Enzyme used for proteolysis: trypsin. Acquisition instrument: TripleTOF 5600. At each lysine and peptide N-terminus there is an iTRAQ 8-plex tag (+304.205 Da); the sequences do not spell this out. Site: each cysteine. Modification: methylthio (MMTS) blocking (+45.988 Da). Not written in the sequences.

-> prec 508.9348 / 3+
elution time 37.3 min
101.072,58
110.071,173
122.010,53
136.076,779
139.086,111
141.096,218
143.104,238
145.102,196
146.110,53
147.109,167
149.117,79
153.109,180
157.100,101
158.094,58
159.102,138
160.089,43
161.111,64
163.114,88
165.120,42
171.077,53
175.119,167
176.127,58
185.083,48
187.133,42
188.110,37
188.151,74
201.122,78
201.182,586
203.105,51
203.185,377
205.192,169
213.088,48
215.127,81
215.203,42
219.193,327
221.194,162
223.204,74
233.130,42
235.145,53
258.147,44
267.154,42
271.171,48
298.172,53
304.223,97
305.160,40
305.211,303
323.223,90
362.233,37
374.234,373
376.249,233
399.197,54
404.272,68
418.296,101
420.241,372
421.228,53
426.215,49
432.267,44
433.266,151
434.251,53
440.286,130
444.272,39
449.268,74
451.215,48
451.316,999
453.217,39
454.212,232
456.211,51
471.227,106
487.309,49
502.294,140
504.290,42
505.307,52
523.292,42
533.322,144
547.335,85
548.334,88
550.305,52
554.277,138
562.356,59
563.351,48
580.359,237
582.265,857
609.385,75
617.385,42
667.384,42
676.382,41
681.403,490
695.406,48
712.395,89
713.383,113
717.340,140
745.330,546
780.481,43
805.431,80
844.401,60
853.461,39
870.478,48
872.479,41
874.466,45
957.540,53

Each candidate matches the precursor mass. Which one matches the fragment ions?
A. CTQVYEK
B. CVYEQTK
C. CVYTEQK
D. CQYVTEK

D. Number of matched b and y ions: 3 for A, 2 for B, 2 for C and 8 for D.

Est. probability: 99%
Assigned peaks:
451.316 → y1
580.359 → y2
681.403 → y3
780.481 → y4
454.212 → b1
582.265 → b2
745.330 → b3
844.401 → b4
562.356 → y2-H2O
426.215 → a1
554.277 → a2
717.340 → a3
101.072 → immonium Q
136.076 → immonium Y
305.211 → whole tag